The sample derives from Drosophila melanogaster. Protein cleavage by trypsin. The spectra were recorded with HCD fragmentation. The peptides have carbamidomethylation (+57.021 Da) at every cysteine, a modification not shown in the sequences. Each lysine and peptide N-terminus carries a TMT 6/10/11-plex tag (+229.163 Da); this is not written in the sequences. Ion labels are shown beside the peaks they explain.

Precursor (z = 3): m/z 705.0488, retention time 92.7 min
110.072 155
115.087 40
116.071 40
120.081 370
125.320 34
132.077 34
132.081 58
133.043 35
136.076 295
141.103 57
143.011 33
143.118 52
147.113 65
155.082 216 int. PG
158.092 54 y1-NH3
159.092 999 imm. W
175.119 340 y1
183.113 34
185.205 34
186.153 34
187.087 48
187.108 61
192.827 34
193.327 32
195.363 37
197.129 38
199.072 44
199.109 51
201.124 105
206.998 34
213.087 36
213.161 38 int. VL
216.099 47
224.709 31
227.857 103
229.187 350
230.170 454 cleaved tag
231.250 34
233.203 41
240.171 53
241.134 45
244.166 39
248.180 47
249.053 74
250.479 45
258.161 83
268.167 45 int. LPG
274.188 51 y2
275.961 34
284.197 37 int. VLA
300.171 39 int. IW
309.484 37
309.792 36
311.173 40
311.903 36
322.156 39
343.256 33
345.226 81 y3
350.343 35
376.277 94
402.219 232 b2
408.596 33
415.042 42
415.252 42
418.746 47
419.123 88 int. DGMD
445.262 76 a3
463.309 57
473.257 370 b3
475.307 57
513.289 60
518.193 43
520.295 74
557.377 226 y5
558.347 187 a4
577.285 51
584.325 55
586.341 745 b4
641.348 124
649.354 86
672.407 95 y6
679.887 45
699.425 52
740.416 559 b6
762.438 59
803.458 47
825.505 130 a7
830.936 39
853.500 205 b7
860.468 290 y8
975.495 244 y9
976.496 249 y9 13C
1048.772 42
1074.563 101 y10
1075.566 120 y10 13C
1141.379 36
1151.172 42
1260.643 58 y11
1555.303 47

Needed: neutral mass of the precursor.
2112.125 Da, from (m/z − 1.00728) × 3.

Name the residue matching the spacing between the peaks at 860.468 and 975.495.
A gap of 115.027 fits aspartate (D), residue mass 115.027.

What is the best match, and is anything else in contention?
GDALPGIWVDGMDVLAVR
Confidence in the match: 99%